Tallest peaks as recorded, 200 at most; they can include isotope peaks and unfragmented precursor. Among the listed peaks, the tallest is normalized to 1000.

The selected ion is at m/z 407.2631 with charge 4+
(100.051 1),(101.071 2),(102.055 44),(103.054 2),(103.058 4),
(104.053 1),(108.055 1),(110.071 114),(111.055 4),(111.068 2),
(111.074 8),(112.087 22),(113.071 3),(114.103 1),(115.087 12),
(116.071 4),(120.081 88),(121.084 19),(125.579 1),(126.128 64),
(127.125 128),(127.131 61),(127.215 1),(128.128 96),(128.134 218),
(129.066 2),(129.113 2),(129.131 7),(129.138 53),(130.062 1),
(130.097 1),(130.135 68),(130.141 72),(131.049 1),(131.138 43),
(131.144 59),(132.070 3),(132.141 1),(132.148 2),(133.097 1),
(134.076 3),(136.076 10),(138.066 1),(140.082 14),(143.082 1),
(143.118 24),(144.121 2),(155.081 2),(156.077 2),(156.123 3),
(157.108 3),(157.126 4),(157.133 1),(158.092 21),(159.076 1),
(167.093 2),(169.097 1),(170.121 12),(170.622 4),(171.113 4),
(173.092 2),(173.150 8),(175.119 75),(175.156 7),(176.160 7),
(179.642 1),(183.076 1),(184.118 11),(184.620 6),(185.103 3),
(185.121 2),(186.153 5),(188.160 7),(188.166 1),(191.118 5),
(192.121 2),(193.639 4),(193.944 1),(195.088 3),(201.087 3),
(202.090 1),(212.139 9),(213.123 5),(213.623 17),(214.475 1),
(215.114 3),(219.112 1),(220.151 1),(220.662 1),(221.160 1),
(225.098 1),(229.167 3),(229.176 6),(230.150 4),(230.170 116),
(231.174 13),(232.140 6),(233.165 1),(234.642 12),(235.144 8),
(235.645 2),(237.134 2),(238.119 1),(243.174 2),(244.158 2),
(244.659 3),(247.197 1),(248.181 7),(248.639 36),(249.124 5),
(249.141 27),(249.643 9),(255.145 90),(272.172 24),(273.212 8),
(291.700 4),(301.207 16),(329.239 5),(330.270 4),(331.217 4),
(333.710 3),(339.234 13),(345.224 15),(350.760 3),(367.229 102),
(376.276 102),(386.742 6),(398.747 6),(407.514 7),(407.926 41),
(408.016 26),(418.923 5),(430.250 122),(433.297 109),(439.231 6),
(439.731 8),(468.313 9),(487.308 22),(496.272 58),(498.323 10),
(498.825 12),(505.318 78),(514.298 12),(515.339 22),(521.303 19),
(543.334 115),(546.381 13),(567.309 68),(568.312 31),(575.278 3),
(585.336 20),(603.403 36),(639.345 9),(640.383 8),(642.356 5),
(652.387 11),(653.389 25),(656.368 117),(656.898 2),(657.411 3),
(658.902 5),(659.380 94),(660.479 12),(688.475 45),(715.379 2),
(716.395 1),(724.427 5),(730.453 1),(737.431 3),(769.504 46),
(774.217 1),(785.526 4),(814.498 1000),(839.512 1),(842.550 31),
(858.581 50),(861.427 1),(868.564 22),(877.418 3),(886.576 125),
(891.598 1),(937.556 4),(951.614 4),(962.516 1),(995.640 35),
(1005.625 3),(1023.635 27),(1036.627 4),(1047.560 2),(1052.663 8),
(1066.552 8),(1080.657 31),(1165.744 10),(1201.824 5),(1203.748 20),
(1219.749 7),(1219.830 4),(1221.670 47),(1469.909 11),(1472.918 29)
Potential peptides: {"(tmt)-TK(tmt)PTHGIGK(tmt)": 0.99}
Modifications: a TMT 6/10/11-plex tag on the N-terminus, a TMT 6/10/11-plex tag on K2 and a TMT 6/10/11-plex tag on K9 | Precursor error: -0.0 ppm | Intensity explained: 35% | Bond coverage: 8 of 8 | Species: Homo sapiens | Observed mass: 1625.023 Da | Order not fixed by the main ion series: none
Assignments: 110.071 is imm. H, 111.074 is imm. H isotope, 126.128 is reporter, 127.125 is reporter, 127.131 is reporter, 128.128 is reporter, 128.134 is reporter, 129.131 is reporter, 129.138 is reporter, 130.135 is reporter, 130.141 is reporter, 131.138 is reporter, 131.144 is reporter, 132.141 is reporter isotope, 132.148 is reporter isotope, 230.170 is tag ion, 231.174 is tag ion isotope, 331.217 is b(1), 376.276 is y(1), 433.297 is y(2), 546.381 is y(3), 603.403 is y(4), 660.479 is a(2), 688.475 is b(2), 785.526 is b(3), 858.581 is a(4), 868.564 is b(4)-18, 886.576 is b(4), 995.640 is a(5), 1005.625 is b(5)-18, 1023.635 is b(5), 1052.663 is a(6), 1080.657 is b(6)

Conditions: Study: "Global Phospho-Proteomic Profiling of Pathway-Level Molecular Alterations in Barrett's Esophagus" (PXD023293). The biological source of the sample is Homo sapiens. Sample conditions: material: esophageal biopsy; multiplexed: Barrett's esophagus, paired adjacent normal and non-Barrett's control biopsies. Cleavage enzyme: trypsin. Acquisition instrument: Q Exactive HF-X. Fragment peaks have been charge-reduced to 1+ wherever their charge could be determined.